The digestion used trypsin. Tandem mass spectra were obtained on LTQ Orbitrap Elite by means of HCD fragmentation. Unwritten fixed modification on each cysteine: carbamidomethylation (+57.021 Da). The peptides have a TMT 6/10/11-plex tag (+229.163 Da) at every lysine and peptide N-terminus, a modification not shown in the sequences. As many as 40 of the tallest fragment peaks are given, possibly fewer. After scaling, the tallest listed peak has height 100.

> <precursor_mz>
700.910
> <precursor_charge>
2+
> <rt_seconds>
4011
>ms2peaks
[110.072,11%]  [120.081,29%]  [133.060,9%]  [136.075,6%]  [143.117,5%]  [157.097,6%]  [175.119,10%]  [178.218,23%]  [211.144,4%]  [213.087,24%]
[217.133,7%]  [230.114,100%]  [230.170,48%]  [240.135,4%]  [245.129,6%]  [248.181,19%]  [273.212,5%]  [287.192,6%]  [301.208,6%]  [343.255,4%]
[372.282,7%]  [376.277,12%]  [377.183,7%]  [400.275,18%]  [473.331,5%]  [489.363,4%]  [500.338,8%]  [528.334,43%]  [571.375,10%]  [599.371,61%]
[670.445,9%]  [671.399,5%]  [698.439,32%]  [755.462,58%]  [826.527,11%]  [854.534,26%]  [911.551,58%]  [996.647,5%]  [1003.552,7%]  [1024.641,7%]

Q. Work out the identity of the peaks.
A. 133.060 is y1+ +N, 230.114 is y2+ +P, 377.183 is y3+ +F, 287.192 is b1+ +G, 400.275 is b2+ +L, 528.334 is b3+ +Q, 599.371 is b4+ +A, 698.439 is b5+ +V, 755.462 is b6+ +G, 854.534 is b7+ +V, 911.551 is b8+ +G, 1024.641 is b9+ +I, 213.087 is y2-NH3+, 372.282 is a2+, 500.338 is a3+, 571.375 is a4+, 670.445 is a5+, 157.097 is int VG, 217.133 is int FP-CO, 245.129 is int FP, 120.081 is immonium F, 230.170 is whole tag

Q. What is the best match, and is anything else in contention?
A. {"GLQAVGVGIFPN": "confident"}

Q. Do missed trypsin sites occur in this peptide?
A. Count: 0.

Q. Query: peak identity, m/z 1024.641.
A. At m/z 1024.641 the ion is b9+, which denotes the first 9 residues (GLQAVGVGI), charge 1+.

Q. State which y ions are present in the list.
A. y1, y2 and y3.

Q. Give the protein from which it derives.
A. Histone-lysine N-methyltransferase Smyd1 (Smyd1, P97443), residues 189 to 200.